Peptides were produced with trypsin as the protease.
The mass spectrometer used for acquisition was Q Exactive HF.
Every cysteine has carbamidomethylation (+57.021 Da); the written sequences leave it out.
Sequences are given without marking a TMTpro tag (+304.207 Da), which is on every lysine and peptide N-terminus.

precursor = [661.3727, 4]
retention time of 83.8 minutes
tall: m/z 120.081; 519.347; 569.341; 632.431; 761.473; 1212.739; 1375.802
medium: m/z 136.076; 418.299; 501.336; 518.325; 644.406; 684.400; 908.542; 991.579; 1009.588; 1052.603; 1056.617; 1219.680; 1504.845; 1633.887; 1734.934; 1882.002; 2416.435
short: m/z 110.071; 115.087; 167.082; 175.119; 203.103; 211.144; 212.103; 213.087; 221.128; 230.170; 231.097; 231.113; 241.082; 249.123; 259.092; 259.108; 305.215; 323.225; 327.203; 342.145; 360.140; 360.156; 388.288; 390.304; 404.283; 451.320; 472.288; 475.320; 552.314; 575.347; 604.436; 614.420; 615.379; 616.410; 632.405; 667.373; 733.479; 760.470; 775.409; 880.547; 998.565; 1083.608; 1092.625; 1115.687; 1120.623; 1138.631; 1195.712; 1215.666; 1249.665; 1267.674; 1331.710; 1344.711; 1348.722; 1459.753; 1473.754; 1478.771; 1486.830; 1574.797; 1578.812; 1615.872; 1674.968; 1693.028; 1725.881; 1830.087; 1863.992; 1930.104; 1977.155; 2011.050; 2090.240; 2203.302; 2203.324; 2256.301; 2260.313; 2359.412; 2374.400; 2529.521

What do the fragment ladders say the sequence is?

Precursor record: m/z 661.3727 | charge 4+ | neutral mass 2641.462 Da.

From the C-terminus, the y series, with water plus one proton (19.018) as its origin:
y1 175.119: +156.101 = R
y? 472.288: +297.169 = a stretch of undetermined residues
y? 569.341: +97.053 = P
y? 1115.687: +546.346 = possibly K(+304.21) + N (order not shown)
y? 1212.739: +97.052 = P
y? 1375.802: +163.063 = Y
y? 1504.845: +129.043 = E
y? 1633.887: +129.042 = E
y? 1734.934: +101.047 = T
y? 1882.002: +147.068 = F
y? 2011.050: +129.048 = E
Delta (MH+ - last y): 631.42 = a stretch of undetermined residues

Start at 1.007 (a proton) and follow the b series from the N-terminus:
b1 418.299: +417.292 = L/I with the terminal +304.21
b2 519.347: +101.048 = T
b3 632.431: +113.084 = L/I
b4 761.473: +129.042 = E
b5 908.542: +147.069 = F
b6 1009.588: +101.046 = T
b7 1138.631: +129.043 = E
b8 1267.674: +129.043 = E

Putting the steps together: LTLEFTEEYP[546.346]P[297.169]R. This is not a full sequence. Mass does not tell L from I, so L stands for either.

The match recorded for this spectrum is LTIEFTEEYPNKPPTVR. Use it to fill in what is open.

546.346 Da is NK[TMTpro], whose residues add up to 546.345.
297.169 Da is PTV, whose residues add up to 297.169.
Its calculated mass is 2641.461 Da, and the precursor gives 2641.462.

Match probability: 0.99
Annotated peaks: 175.119 [y1]; 472.288 [y4]; 569.341 [y5]; 1115.687 [y7]; 1212.739 [y8]; 1375.802 [y9]; 1504.845 [y10]; 1633.887 [y11]; 1734.934 [y12]; 1882.002 [y13]; 2011.050 [y14]; 418.299 [b1]; 519.347 [b2]; 632.431 [b3]; 761.473 [b4]; 908.542 [b5]; 1009.588 [b6]; 1138.631 [b7]; 1267.674 [b8]; 552.314 [y5-NH3]; 1195.712 [y8-NH3]; 1486.830 [y10-H2O]; 1615.872 [y11-H2O]; 1863.992 [y13-H2O]; 501.336 [b2-H2O]; 614.420 [b3-H2O]; 991.579 [b6-H2O]; 1120.623 [b7-H2O]; 1249.665 [b8-H2O]; 390.304 [a1]; 604.436 [a3]; 733.479 [a4]; 880.547 [a5]; 203.103 [TE-CO internal]; 212.103 [PN internal]; 213.087 [TE-H2O internal]; 221.128 [FT-CO internal]; 231.097 [TE internal]; 231.113 [FT-H2O internal]; 241.082 [EE-H2O internal]; 249.123 [FT internal]; 259.092 [EE internal]; 360.140 [TEE internal]; 644.406 [PNK internal]; 120.081 [imm. F]; 136.076 [imm. Y]; 305.215 [intact tag]